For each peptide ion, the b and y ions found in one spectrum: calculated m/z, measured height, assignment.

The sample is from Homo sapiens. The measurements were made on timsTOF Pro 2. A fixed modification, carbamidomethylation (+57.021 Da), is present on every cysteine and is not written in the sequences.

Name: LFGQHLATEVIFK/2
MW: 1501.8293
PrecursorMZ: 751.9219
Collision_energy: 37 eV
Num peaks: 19
261.16 42 b2
294.18 52 y2
407.27 68 y3
446.24 32 b4
506.33 37 y4
583.30 63 b5
635.38 6 y5
696.38 58 b6
736.42 16 y6
767.42 6 b7
807.46 23 y7
868.47 17 b8
920.55 16 y8
997.51 39 b9
1057.60 100 y9
1096.58 30 b10
1209.66 6 b11
1242.68 6 y11
1356.73 8 b12

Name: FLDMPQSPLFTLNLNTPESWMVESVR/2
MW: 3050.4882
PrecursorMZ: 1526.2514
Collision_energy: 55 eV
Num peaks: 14
490.26 37 y4
589.33 42 y5
732.34 43 b6
819.37 34 b7
906.45 100 y7
1029.51 88 b9
1176.58 31 b10
1219.58 71 y10
1277.62 17 b11
1320.63 34 y11
1390.71 46 b12
1547.75 42 y13
1617.83 34 b14
1661.80 85 y14

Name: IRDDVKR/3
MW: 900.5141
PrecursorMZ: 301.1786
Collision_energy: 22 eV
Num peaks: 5
303.21 100 y2
385.22 32 b3
500.25 60 b4
517.31 13 y4
632.34 75 y5

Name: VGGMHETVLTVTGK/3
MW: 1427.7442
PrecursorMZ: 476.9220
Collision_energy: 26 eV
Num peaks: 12
305.18 15 y3
404.25 38 y4
482.22 14 b5
505.30 100 y5
542.80 89 y10++
611.26 83 b6
636.83 65 y12++
665.35 64 y13++
717.45 96 y7
811.38 54 b8
818.50 72 y8
947.54 50 y9

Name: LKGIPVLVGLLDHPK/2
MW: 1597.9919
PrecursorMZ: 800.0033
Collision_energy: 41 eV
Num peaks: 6
299.21 23 b3
412.29 36 b4
509.34 36 b5
1187.71 100 y11
1218.78 74 b12
1357.82 69 y13

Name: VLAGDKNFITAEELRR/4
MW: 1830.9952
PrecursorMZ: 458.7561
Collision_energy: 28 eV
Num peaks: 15
387.22 34 y6++
437.74 100 y7++
444.30 50 y3
494.28 99 y8++
567.82 48 y9++
573.35 12 y4
624.84 99 y10++
630.34 50 b12++
688.89 21 y11++
702.39 46 y5
746.40 84 y12++
774.91 85 y13++
810.43 25 y14++
845.45 28 b8
874.47 64 y7

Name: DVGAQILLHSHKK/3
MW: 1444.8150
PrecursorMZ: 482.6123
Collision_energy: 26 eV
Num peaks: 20
215.10 18 b2
272.12 6 b3
275.21 17 y2
318.68 16 y5++
343.16 5 b4
412.27 12 y3
431.77 15 y7++
471.22 2 b5
488.31 21 y8++
499.30 25 y4
552.34 19 y9++
584.30 10 b6
586.31 12 b11++
587.86 18 y10++
616.37 100 y11++
636.36 36 y5
749.44 36 y6
862.53 20 y7
975.61 15 y8
1103.67 14 y9

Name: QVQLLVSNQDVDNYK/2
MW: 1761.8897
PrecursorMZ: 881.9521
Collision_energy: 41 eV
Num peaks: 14
356.19 29 b3
424.22 56 y3
469.28 99 b4
539.25 35 y4
582.36 88 b5
638.31 100 y5
681.43 68 b6
753.34 34 y6
768.46 32 b7
881.40 37 y7
1082.47 50 y9
1181.54 34 y10
1294.63 34 y11
1407.71 21 y12

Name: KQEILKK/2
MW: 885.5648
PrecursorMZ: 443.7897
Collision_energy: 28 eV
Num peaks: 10
257.16 20 b2
275.21 44 y2
386.20 7 b3
388.29 33 y3
499.29 100 b4
501.38 33 y4
612.37 6 b5
630.42 40 y5
740.47 32 b6
758.48 34 y6

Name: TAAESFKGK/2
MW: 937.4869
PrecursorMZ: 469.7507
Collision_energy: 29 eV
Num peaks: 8
244.13 24 b3
332.23 31 y3
479.30 27 y4
566.33 100 y5
695.37 42 y6
766.41 88 y7
792.39 5 b8
837.45 14 y8